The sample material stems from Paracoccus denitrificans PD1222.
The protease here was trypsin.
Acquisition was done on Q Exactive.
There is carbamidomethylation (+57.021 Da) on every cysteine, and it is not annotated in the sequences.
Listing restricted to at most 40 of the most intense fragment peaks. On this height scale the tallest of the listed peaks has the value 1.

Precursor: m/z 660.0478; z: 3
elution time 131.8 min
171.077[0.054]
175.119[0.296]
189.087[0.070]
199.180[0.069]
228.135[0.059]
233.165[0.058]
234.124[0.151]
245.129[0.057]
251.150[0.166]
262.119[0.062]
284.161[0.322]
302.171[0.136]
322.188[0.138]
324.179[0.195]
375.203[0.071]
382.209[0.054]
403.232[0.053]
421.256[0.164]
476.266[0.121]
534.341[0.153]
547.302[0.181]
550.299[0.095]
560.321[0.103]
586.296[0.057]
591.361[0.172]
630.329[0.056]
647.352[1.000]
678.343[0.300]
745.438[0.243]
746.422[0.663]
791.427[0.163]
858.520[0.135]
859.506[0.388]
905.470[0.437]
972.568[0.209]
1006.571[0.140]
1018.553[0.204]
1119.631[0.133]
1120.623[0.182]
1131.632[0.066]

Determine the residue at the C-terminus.
Arginine (R)

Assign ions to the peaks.
175.119 y1 +R; 403.232 y3 +LD; 550.299 y4 +F; 647.352 y5 +P; 324.179 y5 2+; 746.422 y6 +V; 859.506 y7 +I; 1006.571 y8 +F; 1120.623 y9 +N; 251.150 b2 +LH; 322.188 b3 +A; 421.256 b4 +V; 534.341 b5 +L; 591.361 b6 +G; 745.438 b8 +PG; 858.520 b9 +I; 972.568 b10 +N; 1119.631 b11 +F; 560.321 b11 2+; 630.329 y5-NH3; 228.135 internal IN; 234.124 internal NF-CO; 245.129 internal PF; 262.119 internal NF; 375.203 internal INF; 382.209 internal PGIN

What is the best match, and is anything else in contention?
{"LHAVLGPGINFIVPFLDR": 0.99}

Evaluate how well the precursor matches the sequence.
The error is +0.8 ppm, given a calculated m/z of 660.0473.

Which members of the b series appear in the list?
b2, b3, b4, b5, b6, b8, b9, b10 and b11.